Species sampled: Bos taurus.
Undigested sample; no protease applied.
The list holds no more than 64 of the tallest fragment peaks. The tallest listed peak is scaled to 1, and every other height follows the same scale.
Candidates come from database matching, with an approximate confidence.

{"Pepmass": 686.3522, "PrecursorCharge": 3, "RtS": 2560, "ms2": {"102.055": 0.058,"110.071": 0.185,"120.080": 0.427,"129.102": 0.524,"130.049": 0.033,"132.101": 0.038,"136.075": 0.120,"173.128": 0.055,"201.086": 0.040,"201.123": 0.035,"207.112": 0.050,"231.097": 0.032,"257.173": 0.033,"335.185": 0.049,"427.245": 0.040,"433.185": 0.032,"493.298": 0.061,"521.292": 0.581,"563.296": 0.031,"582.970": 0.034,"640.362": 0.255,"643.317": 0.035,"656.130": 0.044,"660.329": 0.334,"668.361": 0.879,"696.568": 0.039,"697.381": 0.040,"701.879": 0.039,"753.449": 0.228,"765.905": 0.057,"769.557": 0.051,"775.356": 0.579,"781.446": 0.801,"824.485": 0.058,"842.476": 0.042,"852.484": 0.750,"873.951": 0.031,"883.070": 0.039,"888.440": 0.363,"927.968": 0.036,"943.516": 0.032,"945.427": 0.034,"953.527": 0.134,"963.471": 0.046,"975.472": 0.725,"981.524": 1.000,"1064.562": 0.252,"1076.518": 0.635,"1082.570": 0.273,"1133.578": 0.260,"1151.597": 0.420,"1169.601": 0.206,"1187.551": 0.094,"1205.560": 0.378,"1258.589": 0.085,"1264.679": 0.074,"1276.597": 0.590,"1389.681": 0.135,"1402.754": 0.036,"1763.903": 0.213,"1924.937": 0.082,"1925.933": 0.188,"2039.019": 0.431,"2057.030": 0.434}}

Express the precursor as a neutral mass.
That works out to 2056.035 Da: (m/z − 1.00728) × 3.

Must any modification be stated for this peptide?
Negative.

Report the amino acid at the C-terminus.
That is leucine or isoleucine (L/I).

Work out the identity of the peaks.
| m/z | ion |
|---|---|
| 132.101 | y1 +L |
| 660.329 | y5 |
| 775.356 | y6 +D |
| 888.440 | y7 +I |
| 975.472 | y8 +S |
| 1076.518 | y9 +T |
| 1205.560 | y10 +E |
| 1276.597 | y11 +A |
| 1389.681 | y12 +L |
| 521.292 | b4 |
| 668.361 | b5 +F |
| 781.446 | b6 +L |
| 852.484 | b7 +A |
| 981.524 | b8 +E |
| 1082.570 | b9 +T |
| 1169.601 | b10 +S |
| 1925.933 | b16 |
| 963.471 | b16++ |
| 1187.551 | y10-H2O |
| 1258.589 | y11-H2O |
| 1064.562 | b9-H2O |
| 1151.597 | b10-H2O |
| 1264.679 | b11-H2O |
| 493.298 | a4 |
| 640.362 | a5 |
| 753.449 | a6 |
| 824.485 | a7 |
| 953.527 | a8 |
| 2057.030 | p |
| 173.128 | int(SI-CO) |
| 201.086 | int(AE) |
| 201.123 | int(SI) |
| 231.097 | int(ET) |
| 102.055 | imm. E |
| 110.071 | imm. H |
| 120.080 | imm. F |

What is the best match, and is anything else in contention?
LRNHFLAETSIDNREEL (almost certain)